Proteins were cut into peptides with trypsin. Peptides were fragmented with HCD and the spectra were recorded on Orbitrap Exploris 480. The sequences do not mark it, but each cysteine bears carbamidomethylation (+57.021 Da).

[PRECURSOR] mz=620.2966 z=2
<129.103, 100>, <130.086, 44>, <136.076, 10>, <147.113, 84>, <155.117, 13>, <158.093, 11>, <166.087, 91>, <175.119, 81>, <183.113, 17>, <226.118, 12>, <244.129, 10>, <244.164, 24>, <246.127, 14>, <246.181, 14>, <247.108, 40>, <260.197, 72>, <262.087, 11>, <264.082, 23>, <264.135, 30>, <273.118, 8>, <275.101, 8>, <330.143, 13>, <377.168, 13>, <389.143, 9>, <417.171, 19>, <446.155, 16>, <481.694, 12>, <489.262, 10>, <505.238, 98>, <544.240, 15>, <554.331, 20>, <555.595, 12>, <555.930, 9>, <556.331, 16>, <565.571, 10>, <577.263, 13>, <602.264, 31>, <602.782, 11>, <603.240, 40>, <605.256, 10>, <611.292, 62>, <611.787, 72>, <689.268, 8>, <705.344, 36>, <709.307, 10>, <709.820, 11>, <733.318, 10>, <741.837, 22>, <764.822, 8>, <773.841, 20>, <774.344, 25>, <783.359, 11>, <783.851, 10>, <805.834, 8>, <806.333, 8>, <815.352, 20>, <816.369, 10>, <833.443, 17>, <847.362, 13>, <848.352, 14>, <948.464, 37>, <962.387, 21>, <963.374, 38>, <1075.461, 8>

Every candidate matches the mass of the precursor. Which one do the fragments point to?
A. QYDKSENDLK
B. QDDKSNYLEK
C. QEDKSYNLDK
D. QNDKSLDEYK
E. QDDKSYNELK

Answer: A, QYDKSENDLK. Matched b and y ions per candidate: 6 for A, 1 for B, 2 for C, 1 for D and 2 for E.

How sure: confident, 99%
Interpreted peaks: 129.103: y1-H2O; 130.086: y1-NH3; 136.076: immonium Y; 147.113: y1; 260.197: y2; 264.135: a2; 275.101: b2-NH3; 389.143: b3-H2O; 446.155: int. SEND; 481.694: b8-H2O²⁺; 489.262: y4; 605.256: b5-NH3; 611.292: prec-H2O²⁺; 611.787: prec-NH3²⁺; 705.344: y6; 733.318: b6-H2O; 833.443: y7; 847.362: b7-H2O; 848.352: b7-NH3; 948.464: y8; 962.387: b8-H2O; 963.374: b8-NH3; 1075.461: b9-H2O